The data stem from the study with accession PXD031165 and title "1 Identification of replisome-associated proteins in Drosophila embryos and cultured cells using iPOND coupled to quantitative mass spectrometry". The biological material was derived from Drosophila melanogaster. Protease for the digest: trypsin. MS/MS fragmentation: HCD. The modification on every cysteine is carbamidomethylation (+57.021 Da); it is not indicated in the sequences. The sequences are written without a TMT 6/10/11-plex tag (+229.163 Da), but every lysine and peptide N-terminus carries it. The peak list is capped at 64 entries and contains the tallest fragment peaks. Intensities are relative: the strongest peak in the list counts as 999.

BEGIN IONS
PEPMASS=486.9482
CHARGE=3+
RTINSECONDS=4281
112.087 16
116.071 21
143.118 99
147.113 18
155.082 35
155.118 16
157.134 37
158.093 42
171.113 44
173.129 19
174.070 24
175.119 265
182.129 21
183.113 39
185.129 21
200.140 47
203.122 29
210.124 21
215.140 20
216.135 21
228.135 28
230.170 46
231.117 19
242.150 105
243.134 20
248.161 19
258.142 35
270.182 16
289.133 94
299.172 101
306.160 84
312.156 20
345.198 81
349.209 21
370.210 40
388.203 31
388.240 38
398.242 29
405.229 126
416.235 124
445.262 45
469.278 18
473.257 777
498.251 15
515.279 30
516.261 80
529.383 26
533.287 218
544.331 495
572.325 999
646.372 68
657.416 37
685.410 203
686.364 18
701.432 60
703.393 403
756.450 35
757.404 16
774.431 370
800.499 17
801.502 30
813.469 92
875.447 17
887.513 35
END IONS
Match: DAGVIAGLQVMR (very high, 99%)
Theoretical neutral mass: 1457.8227 Da | Explained intensity: 91% | Cleavages seen: 11 of 11 | Organism: Drosophila melanogaster | Observed mass: 1457.823 Da | Residues the ladder does not order: none
What each peak is: 572.325 [b4], 473.257 [b3], 544.331 [a4], 703.393 [y6], 774.431 [y7], 175.119 [y1], 533.287 [y4], 685.410 [b5], 405.229 [y3], 416.235 [b2], 242.150 [internal LQ], 299.172 [internal GLQ], 143.118 [internal GL-CO], 289.133 [y2-NH3], 813.469 [b7], 306.160 [y2], 345.198 [b1], 516.261 [y4-NH3], 646.372 [y5], 200.140 [internal QV-CO], 230.170 [cleaved tag], 445.262 [a3], 171.113 [internal GL], 158.093 [y1-NH3], 370.210 [internal AGLQ], 388.240 [a2], 657.416 [a5], 157.134 [internal IA-CO], 887.513 [y8], 756.450 [b6], 388.203 [y3-NH3], 515.279 [y4-H2O], 398.242 [internal GLQV], 203.122 [internal VM-CO], 228.135 [internal QV], 185.129 [internal IA], 231.117 [internal VM], 686.364 [y6-NH3], 757.404 [y7-NH3], 270.182 [internal GVI], 112.087 [immonium R-NH3]